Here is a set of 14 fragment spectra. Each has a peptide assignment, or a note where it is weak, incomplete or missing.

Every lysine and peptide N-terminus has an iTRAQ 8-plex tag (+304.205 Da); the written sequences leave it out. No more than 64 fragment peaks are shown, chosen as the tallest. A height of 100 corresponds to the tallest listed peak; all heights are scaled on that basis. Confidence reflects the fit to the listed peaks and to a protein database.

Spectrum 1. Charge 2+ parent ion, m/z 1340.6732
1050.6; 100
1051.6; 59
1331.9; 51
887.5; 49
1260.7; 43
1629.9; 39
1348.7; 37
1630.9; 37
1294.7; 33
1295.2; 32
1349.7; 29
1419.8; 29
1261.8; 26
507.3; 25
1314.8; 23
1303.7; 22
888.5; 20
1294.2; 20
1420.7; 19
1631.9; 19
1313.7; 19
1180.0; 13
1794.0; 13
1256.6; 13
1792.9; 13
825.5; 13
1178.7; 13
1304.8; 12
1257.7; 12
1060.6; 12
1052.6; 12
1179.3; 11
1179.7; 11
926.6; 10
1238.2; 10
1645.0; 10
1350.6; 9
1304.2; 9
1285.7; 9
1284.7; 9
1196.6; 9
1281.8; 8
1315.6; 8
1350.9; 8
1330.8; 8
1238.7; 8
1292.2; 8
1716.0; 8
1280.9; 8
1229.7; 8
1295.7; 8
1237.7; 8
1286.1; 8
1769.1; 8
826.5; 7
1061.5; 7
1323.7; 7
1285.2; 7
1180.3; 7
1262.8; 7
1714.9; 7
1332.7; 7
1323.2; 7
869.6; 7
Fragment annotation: 1349.7 -> y14, 1420.7 -> y15 +A, 1630.9 -> y17 +PL, 1794.0 -> y18 +Y, 507.3 -> b2 +TT, 887.5 -> b6, 1050.6 -> b7 +Y, 1260.7 -> b9 +PL, 1714.9 -> b15, 1178.7 -> y12-NH3, 869.6 -> b6-H2O, 1313.7 -> b10-H2O, 1314.8 -> b10-NH3, 1303.7 -> a10, 888.5 -> b6 isotope, 1051.6 -> b7 isotope, 1261.8 -> b9 isotope, 1350.6 -> y14 isotope, 1631.9 -> y17 isotope, 1716.0 -> b15 isotope
Ranking:
1. TTPPSVYPLAPGSAAQTNSM[Oxidation]VTLG	0.90
Chemical formula: C110[13C]7H190N29[15N]O39S
Intensity explained: 49%
Bonds covered: 6 of 23
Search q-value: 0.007
Termini: one end was not made by the enzyme
Residues the ladder does not order: T1-T2, P3-V6, P8-L9, P11-A15, Q16-G24

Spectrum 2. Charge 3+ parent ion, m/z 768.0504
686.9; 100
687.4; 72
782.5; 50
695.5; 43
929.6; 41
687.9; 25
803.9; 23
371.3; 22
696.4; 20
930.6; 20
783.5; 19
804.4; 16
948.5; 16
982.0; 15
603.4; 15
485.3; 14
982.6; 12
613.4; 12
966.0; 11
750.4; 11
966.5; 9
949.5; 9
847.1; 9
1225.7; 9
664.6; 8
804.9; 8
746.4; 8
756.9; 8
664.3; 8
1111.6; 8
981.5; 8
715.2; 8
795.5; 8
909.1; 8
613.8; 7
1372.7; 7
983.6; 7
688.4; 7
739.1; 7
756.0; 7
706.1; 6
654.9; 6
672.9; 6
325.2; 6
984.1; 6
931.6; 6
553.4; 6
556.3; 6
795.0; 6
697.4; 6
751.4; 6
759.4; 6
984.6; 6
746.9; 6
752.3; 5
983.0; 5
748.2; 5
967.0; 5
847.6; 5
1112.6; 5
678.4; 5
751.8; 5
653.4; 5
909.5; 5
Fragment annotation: 371.3 -> y3 +PVR, 485.3 -> y4 +N, 695.5 -> y6 +PL, 782.5 -> y7 +S, 929.6 -> y8 +F, 948.5 -> b6, 1111.6 -> b7 +Y, 1225.7 -> b8 +N, 613.4 -> b8++, 1372.7 -> b9 +F, 686.9 -> b9++, 803.9 -> b11++ +FS, 909.1 -> b13++ +PL, 966.0 -> b14++ +N, 795.0 -> b11-H2O++, 696.4 -> y6 isotope, 783.5 -> y7 isotope, 930.6 -> y8 isotope, 949.5 -> b6 isotope, 1112.6 -> b7 isotope
Ranking:
1. ATENDIYNFFSPLNPVR via the M+1 peak	0.80

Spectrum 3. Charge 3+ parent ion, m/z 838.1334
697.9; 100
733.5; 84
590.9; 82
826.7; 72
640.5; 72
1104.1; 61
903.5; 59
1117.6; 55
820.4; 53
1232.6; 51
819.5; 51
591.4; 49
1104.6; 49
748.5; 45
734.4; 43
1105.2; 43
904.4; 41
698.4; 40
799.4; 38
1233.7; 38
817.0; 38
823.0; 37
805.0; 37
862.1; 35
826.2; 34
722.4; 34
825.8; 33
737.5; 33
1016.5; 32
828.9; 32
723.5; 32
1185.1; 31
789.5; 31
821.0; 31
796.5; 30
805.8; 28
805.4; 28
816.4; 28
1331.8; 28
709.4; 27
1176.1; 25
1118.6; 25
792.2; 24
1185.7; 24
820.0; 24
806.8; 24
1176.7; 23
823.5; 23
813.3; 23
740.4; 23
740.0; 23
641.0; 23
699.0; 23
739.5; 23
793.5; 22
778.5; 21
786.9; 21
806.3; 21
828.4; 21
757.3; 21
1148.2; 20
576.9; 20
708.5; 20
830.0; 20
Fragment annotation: 789.5 -> y7, 903.5 -> y8 +N, 1016.5 -> y9 +L, 1117.6 -> y10 +T, 1232.6 -> y11 +D, 1331.8 -> y12 +V, 786.9 -> y14++ +LQ, 737.5 -> b1 +K, 590.9 -> b5++, 640.5 -> b6++ +V, 697.9 -> b7++ +D, 748.5 -> b8++ +T, 805.0 -> b9++ +L, 862.1 -> b10++ +N, 1104.6 -> b15++, 739.5 -> b8-H2O++, 709.4 -> a1, 904.4 -> y8 isotope, 1118.6 -> y10 isotope, 1233.7 -> y11 isotope
Ranking:
1. KTTLQVDTLNTELAAER via the M+1 peak	0.90
Chemical formula: C94[13C]14H187N29[15N]2O36
Intensity explained: 38%
Bonds covered: 9 of 16
Species: Rattus norvegicus
Residues the ladder does not order: L4-Q5, T11-A15, E16-R17

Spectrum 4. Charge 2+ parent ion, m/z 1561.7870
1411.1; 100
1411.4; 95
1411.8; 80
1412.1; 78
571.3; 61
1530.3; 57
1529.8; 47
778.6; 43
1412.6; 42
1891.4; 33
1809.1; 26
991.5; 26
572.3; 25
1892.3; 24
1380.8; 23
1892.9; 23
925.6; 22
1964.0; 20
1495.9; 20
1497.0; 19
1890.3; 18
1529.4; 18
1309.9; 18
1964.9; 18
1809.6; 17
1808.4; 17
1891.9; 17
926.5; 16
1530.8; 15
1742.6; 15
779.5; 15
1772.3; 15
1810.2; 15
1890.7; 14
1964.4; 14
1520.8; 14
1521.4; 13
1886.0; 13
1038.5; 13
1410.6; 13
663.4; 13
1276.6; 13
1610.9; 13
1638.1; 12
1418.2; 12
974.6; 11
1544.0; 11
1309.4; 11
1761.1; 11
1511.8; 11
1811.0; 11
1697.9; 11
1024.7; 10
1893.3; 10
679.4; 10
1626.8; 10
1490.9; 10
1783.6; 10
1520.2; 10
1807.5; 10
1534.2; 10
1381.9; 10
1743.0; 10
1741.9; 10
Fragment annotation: 778.6 -> y4, 925.6 -> y5 +F, 1024.7 -> y6 +V, 1495.9 -> y10, 1610.9 -> y11 +D, 679.4 -> b3 +NM[Oxidation]I, 1038.5 -> b6 +PFD, 1511.8 -> b10, 1626.8 -> b11 +D, 1741.9 -> b12 +D, 663.4 -> y3-H2O, 1380.8 -> y9 or b9-H2O, 779.5 -> y4 isotope, 926.5 -> y5 isotope, 1497.0 -> y10 isotope
Ranking:
1. NM[Oxidation]IPFDQMTIDDLNEVFPETK via the M+1 peak	0.80
2. NMIPFDQM[Oxidation]TIDDLNEVFPETK via the M+1 peak	0.05
Same sequence; the site is what is uncertain.
Species: Rattus norvegicus

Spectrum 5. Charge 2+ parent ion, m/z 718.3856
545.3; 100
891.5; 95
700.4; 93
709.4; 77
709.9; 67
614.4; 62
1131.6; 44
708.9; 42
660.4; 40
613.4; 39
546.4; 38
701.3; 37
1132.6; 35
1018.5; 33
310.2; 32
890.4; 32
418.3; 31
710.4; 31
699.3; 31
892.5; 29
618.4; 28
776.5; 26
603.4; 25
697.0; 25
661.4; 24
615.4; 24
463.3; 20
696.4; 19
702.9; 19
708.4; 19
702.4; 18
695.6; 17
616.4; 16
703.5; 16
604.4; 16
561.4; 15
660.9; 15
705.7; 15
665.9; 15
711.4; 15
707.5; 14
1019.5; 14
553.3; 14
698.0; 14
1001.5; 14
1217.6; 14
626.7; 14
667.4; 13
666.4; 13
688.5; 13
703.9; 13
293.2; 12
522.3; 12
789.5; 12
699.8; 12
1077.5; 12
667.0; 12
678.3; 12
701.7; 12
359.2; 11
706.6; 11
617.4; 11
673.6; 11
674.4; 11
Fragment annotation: 359.2 -> y3 +LAR, 545.3 -> y5 +GE, 660.4 -> y6 +N[Deamidated], 789.5 -> y7 +E, 890.4 -> y8 +T, 1018.5 -> y9 +Q, 418.3 -> b1 +L, 776.5 -> b4 +QTE, 891.5 -> b5 +N[Deamidated], 1077.5 -> b7 +GE, 1001.5 -> y9-NH3, 709.4 -> precursor-H2O++, 892.5 -> b5 isotope, 1019.5 -> y9 isotope
Ranking:
1. LQTEN[Deamidated]GELAR	0.99
Chemical formula: C53[13C]7H102N17[15N]O22
Intensity explained: 31%
Bonds covered: 6 of 9
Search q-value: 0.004
Residues the ladder does not order: G6-E7, L8-R10

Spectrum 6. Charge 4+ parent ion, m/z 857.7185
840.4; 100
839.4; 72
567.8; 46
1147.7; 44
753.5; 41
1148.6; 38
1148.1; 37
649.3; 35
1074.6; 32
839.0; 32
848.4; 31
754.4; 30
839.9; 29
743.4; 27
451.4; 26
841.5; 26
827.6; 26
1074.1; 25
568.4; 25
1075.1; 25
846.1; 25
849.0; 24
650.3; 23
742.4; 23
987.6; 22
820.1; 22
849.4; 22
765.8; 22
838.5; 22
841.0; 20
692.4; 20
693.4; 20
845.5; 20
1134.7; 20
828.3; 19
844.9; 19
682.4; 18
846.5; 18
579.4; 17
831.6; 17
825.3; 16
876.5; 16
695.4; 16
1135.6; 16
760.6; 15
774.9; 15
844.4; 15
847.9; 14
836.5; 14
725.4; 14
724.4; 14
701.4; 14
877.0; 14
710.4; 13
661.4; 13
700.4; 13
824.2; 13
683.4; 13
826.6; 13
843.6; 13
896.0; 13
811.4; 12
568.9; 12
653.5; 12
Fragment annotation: 451.4 -> y1 +K, 579.4 -> y2 +Q, 692.4 -> y3 +L, 839.4 -> y12++, 1074.6 -> y16++, 1147.7 -> y17++ +F, 661.4 -> b3 +NLE, 760.6 -> b4 +V, 987.6 -> b6 +LN, 1134.7 -> b7 +F, 876.5 -> b12++, 742.4 -> b4-H2O, 743.4 -> b4-NH3, 1135.6 -> b7 isotope
Ranking:
1. NLEVLNFFN[Deamidated]NQIEELPTQISSLQK	0.25
2. NLEVLNFFNN[Deamidated]QIEELPTQISSLQK	0.25
3. NLEVLNFFNNQ[Deamidated]IEELPTQISSLQK	0.20
4. NLEVLNFFNNQIEELPTQISSLQK via the M+1 peak	0.15

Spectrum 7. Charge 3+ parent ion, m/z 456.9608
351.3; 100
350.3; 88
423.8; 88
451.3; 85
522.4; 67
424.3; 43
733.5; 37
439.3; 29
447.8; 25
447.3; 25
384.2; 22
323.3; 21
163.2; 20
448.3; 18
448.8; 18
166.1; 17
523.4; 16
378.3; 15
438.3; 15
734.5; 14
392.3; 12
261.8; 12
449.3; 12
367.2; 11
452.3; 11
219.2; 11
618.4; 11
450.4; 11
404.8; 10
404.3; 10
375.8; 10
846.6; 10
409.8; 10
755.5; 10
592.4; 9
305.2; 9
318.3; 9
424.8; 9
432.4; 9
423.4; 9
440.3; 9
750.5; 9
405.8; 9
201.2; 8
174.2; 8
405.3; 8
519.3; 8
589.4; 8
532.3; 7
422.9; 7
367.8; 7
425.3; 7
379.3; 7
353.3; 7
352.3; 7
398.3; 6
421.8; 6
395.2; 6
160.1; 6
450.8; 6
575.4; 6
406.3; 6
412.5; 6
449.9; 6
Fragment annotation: 451.3 -> y1 +K, 522.4 -> y2 +A, 261.8 -> y2++, 318.3 -> y3++ +I, 750.5 -> y4 +D, 375.8 -> y4++, 519.3 -> b2 +TL, 618.4 -> b3 +V, 733.5 -> b4 +D, 846.6 -> b5 +I, 423.8 -> b5++, 378.3 -> a1, 452.3 -> y1 isotope, 523.4 -> y2 isotope, 734.5 -> b4 isotope
Ranking:
1. TLVDIAK via the M+1 peak	0.99
Chemical formula: C48[13C]14H110N14[15N]2O17
Intensity explained: 35%
Bonds covered: 5 of 6
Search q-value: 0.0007
Residues the ladder does not order: T1-L2

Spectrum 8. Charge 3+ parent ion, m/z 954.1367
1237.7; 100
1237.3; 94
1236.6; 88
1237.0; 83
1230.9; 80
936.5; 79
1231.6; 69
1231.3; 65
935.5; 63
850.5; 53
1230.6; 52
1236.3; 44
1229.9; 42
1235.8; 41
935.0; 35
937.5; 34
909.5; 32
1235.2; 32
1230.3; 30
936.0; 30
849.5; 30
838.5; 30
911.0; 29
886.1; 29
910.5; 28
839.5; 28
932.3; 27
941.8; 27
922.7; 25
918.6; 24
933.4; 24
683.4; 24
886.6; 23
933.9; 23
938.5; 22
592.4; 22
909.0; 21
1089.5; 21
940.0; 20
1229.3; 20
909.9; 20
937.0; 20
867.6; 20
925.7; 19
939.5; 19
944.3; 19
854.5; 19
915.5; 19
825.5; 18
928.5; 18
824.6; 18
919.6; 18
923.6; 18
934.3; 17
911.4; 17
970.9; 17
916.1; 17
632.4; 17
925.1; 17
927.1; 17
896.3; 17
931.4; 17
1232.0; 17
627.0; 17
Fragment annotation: no assignments
Ranking: unidentified

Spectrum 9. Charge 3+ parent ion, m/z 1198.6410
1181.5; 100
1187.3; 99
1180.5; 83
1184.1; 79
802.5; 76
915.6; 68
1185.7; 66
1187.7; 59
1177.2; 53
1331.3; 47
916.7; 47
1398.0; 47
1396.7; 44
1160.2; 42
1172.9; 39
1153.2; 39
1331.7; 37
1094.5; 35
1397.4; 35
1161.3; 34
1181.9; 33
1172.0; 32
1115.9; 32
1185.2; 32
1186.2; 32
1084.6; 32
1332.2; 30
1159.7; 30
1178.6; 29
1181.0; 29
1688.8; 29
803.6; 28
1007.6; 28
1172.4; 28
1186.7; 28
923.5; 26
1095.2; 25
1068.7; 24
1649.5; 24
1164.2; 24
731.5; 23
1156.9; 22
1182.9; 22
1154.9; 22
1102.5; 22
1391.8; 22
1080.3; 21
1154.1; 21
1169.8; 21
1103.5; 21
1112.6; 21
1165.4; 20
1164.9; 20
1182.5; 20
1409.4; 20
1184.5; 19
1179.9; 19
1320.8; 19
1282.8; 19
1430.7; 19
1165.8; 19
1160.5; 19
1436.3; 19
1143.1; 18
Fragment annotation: 802.5 -> y4, 915.6 -> y5 +I, 1115.9 -> y7 +TV, 1430.7 -> y10 +SEV, 1102.5 -> y18++, 1320.8 -> b11, 1391.8 -> b12 +A, 1331.3 -> b25-H2O++, 916.7 -> y5 isotope
Ranking:
1. TGPAATTLSDTAAAESLVDSSEVTVIGFFK	0.90
Chemical formula: C145[13C]14H257N37[15N]2O54
Intensity explained: 16%
Bonds covered: 6 of 29
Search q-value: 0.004
Species: Rattus norvegicus
Residues the ladder does not order: T1-T11, A13-S20, S21-V23, T24-V25, G27-K30

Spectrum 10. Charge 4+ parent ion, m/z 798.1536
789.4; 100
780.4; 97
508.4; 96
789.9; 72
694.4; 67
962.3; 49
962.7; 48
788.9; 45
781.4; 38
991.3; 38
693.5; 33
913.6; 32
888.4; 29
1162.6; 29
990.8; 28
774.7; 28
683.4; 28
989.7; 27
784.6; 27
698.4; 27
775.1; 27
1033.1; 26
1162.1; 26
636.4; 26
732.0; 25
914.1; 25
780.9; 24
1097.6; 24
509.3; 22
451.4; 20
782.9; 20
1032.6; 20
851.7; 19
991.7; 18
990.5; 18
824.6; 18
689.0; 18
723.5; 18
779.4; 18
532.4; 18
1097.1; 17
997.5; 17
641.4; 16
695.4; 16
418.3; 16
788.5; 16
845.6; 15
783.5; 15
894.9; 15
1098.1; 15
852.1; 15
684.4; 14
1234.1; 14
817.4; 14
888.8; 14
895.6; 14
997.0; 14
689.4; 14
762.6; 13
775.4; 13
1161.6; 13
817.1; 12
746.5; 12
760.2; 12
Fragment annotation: 451.4 -> y1 +K, 508.4 -> y2 +G, 636.4 -> y3 +Q, 723.5 -> y4 +S, 780.4 -> y5 +G, 418.3 -> b1 +L, 532.4 -> b2 +N, 789.4 -> b9++, 824.6 -> b10++ +A, 997.0 -> b13++ +SEE, 1032.6 -> b14++ +A, 1097.1 -> b15++ +E, 1161.6 -> b16++ +E, 762.6 -> y5-H2O or y12-H2O++, 509.3 -> y2 isotope
Ranking:
1. LNPNKDNDGASEEAEESGSQGK via the M+1 peak	0.25
2. LNPNKDN[Deamidated]DGASEEAEESGSQGK	0.20
3. LNPN[Deamidated]KDNDGASEEAEESGSQGK	0.15

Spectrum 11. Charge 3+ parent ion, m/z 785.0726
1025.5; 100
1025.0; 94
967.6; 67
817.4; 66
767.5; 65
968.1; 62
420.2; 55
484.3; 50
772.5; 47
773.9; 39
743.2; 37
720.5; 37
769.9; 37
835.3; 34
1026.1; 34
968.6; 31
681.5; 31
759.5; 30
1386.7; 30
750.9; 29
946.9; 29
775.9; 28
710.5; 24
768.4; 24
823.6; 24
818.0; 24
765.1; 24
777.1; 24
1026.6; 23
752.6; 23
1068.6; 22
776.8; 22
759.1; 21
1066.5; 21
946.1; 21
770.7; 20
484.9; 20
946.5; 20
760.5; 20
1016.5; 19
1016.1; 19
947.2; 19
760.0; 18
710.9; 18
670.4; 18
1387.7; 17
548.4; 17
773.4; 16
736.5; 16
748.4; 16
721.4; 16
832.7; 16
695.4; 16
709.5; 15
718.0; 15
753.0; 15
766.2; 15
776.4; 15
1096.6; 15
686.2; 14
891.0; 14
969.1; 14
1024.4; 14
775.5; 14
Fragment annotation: 720.5 -> y6, 835.3 -> y7 +D, 1386.7 -> y12, 420.2 -> b1 +N[Deamidated], 484.3 -> b3++ +KD, 1068.6 -> b4 +T, 695.4 -> b7++ +GTY, 817.4 -> b9++ +ED, 891.0 -> b10++ +F, 967.6 -> b3 or y14++, 721.4 -> y6 isotope, 1387.7 -> y12 isotope
Ranking:
1. N[Deamidated]KDTGTYEDFVEGLR	0.98
Chemical formula: C89[13C]14H161N25[15N]2O35
Intensity explained: 23%
Bonds covered: 7 of 14
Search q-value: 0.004
Species: Rattus norvegicus
Residues the ladder does not order: K2-D3, G5-Y7, V11-R15

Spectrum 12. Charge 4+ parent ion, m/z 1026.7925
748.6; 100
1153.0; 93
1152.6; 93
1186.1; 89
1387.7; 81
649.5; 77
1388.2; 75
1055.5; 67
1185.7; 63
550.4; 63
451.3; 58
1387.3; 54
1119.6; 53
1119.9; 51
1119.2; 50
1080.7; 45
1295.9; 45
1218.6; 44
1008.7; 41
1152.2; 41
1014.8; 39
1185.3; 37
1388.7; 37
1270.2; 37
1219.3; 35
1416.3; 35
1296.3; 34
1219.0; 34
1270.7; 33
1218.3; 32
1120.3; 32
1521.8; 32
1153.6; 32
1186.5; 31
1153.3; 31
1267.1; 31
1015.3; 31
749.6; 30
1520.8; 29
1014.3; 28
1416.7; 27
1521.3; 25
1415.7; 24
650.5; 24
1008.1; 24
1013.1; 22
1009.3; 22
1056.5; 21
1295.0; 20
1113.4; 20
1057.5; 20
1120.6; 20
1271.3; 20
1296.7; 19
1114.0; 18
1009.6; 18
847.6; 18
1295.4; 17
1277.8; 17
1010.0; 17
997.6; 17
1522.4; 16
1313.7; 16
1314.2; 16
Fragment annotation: 451.3 -> y1 +K, 550.4 -> y2 +V, 649.5 -> y3 +V, 748.6 -> y4 +V, 847.6 -> y5 +V, 1153.0 -> b18++, 1270.2 -> b20++ +FS, 1313.7 -> b21++ +S, 1387.3 -> b22++ +F, 1415.7 -> b23++ +G, 1520.8 -> b25++ +PI, 650.5 -> y3 isotope, 749.6 -> y4 isotope
Ranking:
1. LFVGGLNFNTDEQALEDHFSSFGPISEVVVVK via the M+1 peak	0.75
2. LFVGGLNFNTDEQ[Deamidated]ALEDHFSSFGPISEVVVVK	0.05
The extra dalton could be deamidation or an isotope peak.

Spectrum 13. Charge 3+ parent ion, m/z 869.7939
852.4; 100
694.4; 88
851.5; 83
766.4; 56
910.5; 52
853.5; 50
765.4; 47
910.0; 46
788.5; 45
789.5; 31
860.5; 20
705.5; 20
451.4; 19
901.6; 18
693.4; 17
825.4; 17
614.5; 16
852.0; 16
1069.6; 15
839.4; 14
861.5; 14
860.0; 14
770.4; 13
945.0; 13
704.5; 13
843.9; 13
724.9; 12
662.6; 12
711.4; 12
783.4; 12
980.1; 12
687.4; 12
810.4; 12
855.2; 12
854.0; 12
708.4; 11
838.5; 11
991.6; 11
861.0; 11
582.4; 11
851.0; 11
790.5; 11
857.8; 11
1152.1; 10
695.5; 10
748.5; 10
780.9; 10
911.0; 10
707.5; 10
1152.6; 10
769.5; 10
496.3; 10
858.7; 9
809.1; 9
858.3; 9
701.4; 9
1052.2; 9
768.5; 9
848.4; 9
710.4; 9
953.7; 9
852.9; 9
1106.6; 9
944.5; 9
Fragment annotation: 451.4 -> y1 +K, 614.5 -> y2 +Y, 701.4 -> y3 +S, 788.5 -> y4 +S, 901.6 -> y5 +I, 980.1 -> y14++, 991.6 -> b6, 1106.6 -> b7 +D, 724.9 -> b10++ +NN[Deamidated]I, 910.0 -> b13++ +EQI, 953.7 -> b14++ +S, 770.4 -> y4-H2O, 860.5 -> b5-H2O
Ranking:
1. ELTTEIDNN[Deamidated]IEQISSYK via the M+1 peak	0.90
Chemical formula: C99[13C]14H184N26[15N]2O41
Intensity explained: 19%
Bonds covered: 9 of 16
Species: Homo sapiens
Residues the ladder does not order: E1-T3, T4-I6, N8-I10, E11-Q12

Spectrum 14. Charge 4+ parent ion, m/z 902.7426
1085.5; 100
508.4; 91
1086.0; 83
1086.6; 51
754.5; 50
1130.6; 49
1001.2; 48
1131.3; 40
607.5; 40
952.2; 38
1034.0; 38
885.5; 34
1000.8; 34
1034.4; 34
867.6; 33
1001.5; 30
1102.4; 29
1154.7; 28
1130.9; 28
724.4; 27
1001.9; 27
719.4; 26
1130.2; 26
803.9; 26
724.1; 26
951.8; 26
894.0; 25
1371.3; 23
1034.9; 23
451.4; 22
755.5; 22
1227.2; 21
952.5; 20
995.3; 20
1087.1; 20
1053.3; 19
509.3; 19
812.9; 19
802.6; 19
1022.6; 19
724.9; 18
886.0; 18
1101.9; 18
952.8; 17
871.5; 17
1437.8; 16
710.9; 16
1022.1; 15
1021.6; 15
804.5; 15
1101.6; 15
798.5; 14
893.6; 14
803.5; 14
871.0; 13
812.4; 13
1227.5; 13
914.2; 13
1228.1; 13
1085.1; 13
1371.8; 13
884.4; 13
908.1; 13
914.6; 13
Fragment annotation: 451.4 -> y1 +K, 508.4 -> y2 +G, 607.5 -> y3 +V, 754.5 -> y4 +F, 867.6 -> y5 +I, 1154.7 -> y8 +GTE, 1437.8 -> y11 +PSV, 719.4 -> y11++, 1001.2 -> y16++, 710.9 -> b8++, 803.9 -> b10++ +SV, 885.5 -> b11++ +Y, 1021.6 -> b14++ +SGQ, 1085.5 -> b15++ +Q, 1227.2 -> b18++ +PSV, 509.3 -> y2 isotope, 755.5 -> y4 isotope
Ranking:
1. KYGGPPPDSVYSGQQPSVGTEIFVGK via the M+1 peak	0.65
2. KYGGPPPDSVYSGQQ[Deamidated]PSVGTEIFVGK	0.15
3. KYGGPPPDSVYSGQ[Deamidated]QPSVGTEIFVGK	0.10
The extra dalton could be deamidation or an isotope peak.

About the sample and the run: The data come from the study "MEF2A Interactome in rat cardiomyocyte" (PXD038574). In terms of species, the sample is from Rattus norvegicus. Sample conditions: strain: Sprague Dawley; material: primary neonatal cardiomyocytes; treatment: anti-Flag immunoprecipitation; medium: DMEM/F12 with 10% fetal bovine serum; mixed conditions: 3 Flag-MEF2A transfected and 3 non-transfected control IPs. The protein sample was treated with trypsin for digestion. Instrument = Orbitrap Fusion; fragmentation = CID. Expect fragment mass errors of up to 0.5 m/z.